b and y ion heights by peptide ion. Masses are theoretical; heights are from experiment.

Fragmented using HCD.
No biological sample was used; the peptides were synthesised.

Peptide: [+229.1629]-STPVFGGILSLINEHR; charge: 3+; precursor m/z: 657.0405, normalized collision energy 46
{1208.675, 2} y11
{988.567, 4} b8
{981.548, 12} y8
{875.482, 49} b7
{868.464, 25} y7
{818.461, 16} b6
{781.432, 10} y6
{761.440, 12} b5
{668.347, 20} y5
{614.371, 74} b4
{555.263, 22} y4
{515.303, 3} b3
{441.220, 6} y3
{418.250, 100} b2
{334.677, 1} y5²⁺
{317.202, 23} b1
{312.178, 49} y2
{175.119, 48} y1

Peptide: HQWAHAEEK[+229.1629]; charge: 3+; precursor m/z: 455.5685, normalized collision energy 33
{913.494, 7} y6
{842.457, 7} y5
{705.398, 87} y4
{634.361, 86} y3
{614.320, 13} y8²⁺
{550.290, 16} y7²⁺
{523.241, 54} b4
{505.318, 58} y2
{457.251, 10} y6²⁺
{430.694, 8} b7²⁺
{421.732, 40} y5²⁺
{376.276, 58} y1
{366.172, 17} b6²⁺
{330.654, 100} b5²⁺
{266.125, 32} b2

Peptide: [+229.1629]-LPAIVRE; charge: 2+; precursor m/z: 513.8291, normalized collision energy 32
{723.497, 14} b5
{684.404, 100} y6
{624.428, 36} b4
{587.351, 2} y5
{516.314, 2} y4
{511.344, 19} b3
{440.307, 34} b2
{403.230, 2} y3
{343.254, 80} b1
{342.706, 3} y6²⁺
{304.162, 3} y2
{148.060, 2} y1

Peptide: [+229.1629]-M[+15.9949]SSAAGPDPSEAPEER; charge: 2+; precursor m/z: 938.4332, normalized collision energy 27
{1572.705, 1} b14
{1499.661, 2} y15
{1412.629, 1} y14
{1346.610, 2} b12
{1325.597, 1} y13
{1275.572, 3} b11
{1254.560, 2} y12
{1183.523, 5} y11
{1126.501, 3} y10
{962.445, 61} b8
{914.421, 100} y8
{750.365, 3} b6
{693.344, 6} b5
{622.307, 3} b4
{601.294, 11} y5
{551.270, 2} b3
{530.257, 4} y4
{464.238, 1} b2
{377.206, 4} b1
{304.162, 6} y2
{175.119, 5} y1

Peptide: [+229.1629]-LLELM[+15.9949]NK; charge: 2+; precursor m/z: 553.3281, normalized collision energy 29
{959.543, 20} b6
{845.500, 61} b5
{698.465, 100} b4
{585.381, 96} b3
{456.338, 21} b2
{408.191, 6} y3
{343.254, 9} b1
{261.156, 50} y2
{147.113, 28} y1

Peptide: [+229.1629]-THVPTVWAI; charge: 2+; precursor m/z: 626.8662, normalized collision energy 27
{1121.630, 1} b8
{1050.593, 4} b7
{864.514, 29} b6
{765.446, 4} b5
{686.387, 8} y6
{567.345, 31} b3
{561.319, 100} b8²⁺
{525.800, 54} b7²⁺
{468.277, 4} b2
{432.761, 41} b6²⁺
{389.218, 14} y3
{383.226, 9} b5²⁺
{203.139, 6} y2
{132.102, 2} y1

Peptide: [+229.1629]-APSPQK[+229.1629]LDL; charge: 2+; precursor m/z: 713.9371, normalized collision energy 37
{1126.667, 58} y8
{1029.614, 7} y7
{942.582, 32} y6
{845.529, 2} y5
{717.471, 11} y4
{710.403, 6} b5
{648.390, 73} b8²⁺
{590.876, 13} b7²⁺
{563.837, 7} y8²⁺
{534.334, 23} b6²⁺
{485.292, 17} b3
{471.795, 16} y6²⁺
{398.260, 4} b2
{301.207, 100} b1

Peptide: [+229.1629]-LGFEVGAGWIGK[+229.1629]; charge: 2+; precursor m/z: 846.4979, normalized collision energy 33
{1349.741, 23} y11
{1316.720, 5} b11
{1292.720, 5} y10
{1259.699, 17} b10
{1146.615, 28} b9
{1145.652, 14} y9
{1016.609, 25} y8
{960.535, 21} b8
{917.541, 61} y7
{903.514, 25} b7
{860.519, 19} y6
{832.477, 24} b6
{789.482, 41} y5
{775.455, 46} b5
{732.461, 15} y4
{676.387, 81} b4
{547.344, 27} b3
{546.381, 44} y3
{433.297, 100} y2
{400.276, 33} b2
{376.276, 34} y1
{343.254, 65} b1

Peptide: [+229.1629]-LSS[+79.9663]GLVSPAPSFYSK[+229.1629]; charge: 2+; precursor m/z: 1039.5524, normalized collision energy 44
{1212.646, 9} y9
{1125.614, 17} y8
{1028.561, 9} y7
{957.524, 56} y6
{860.472, 10} y5
{773.440, 15} y4
{767.390, 5} b5
{654.306, 3} b4
{626.371, 37} y3
{463.308, 69} y2
{430.286, 38} b2
{376.276, 74} y1
{343.254, 100} b1

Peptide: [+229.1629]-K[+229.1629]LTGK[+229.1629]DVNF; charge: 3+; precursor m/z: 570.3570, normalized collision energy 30
{1122.636, 33} y8
{1009.552, 33} y7
{908.504, 33} y6
{772.492, 22} b8²⁺
{715.471, 44} b7²⁺
{665.937, 56} b6²⁺
{608.423, 22} b5²⁺
{401.284, 89} b3²⁺
{350.760, 100} b2²⁺
{294.218, 89} b1²⁺
{280.129, 33} y2
{166.086, 56} y1

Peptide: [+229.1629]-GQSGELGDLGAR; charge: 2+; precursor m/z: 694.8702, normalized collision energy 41
{1143.584, 3} b10
{1102.549, 1} y11
{1086.563, 2} b9
{974.490, 13} y10
{973.479, 30} b8
{887.458, 4} y9
{858.452, 5} b7
{830.437, 2} y8
{801.430, 6} b6
{701.394, 9} y7
{688.346, 33} b5
{588.310, 4} y6
{559.304, 8} b4
{502.282, 8} b3
{416.262, 100} y4
{415.250, 14} b2
{303.178, 7} y3
{287.192, 14} b1
{246.156, 3} y2
{175.119, 36} y1